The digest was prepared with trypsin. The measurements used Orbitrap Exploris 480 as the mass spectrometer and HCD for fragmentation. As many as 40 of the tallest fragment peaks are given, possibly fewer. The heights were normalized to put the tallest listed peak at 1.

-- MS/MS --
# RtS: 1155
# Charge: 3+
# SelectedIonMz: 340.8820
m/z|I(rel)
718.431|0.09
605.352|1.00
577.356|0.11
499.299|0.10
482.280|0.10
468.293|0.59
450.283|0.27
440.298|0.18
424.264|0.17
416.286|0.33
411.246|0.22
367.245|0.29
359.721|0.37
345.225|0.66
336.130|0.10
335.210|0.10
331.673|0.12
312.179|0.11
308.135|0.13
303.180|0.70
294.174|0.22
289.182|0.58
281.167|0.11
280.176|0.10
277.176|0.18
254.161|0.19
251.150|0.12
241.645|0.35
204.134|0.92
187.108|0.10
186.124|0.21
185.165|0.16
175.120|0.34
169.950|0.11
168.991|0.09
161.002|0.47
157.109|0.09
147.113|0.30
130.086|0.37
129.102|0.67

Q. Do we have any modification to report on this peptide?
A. Nope.

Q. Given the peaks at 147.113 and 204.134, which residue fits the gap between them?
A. Taking the difference yields 57.021, in agreement with glycine (G), residue mass 57.021.

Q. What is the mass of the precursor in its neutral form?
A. The m/z less the proton mass (1.00728), all multiplied by 3, is 1019.624 Da.

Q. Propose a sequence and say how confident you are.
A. {"RPITHLVGK": "99%"}

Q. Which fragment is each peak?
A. 605.352 b5; 204.134 y2; 303.180 b5^2+; 129.102 y1-H2O; 468.293 b4; 130.086 y1-NH3; 359.721 b6^2+; 175.120 b3-H2O^2+; 416.286 y4; 147.113 y1; 367.245 b3; 450.283 b4-H2O; 294.174 b5-H2O^2+; 186.124 y2-H2O; 254.161 b2; 277.176 y5^2+; 440.298 a4; 251.150 int HL; 577.356 a5; 187.108 y2-NH3; 335.210 parent-NH3^3+; 718.431 b6

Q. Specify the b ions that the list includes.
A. b2, b3, b4, b5 and b6.

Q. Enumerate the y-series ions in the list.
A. y1, y2, y4 and y5.

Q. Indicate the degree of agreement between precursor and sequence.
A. The m/z should be 340.8819 in theory, so the error is +0.2 ppm.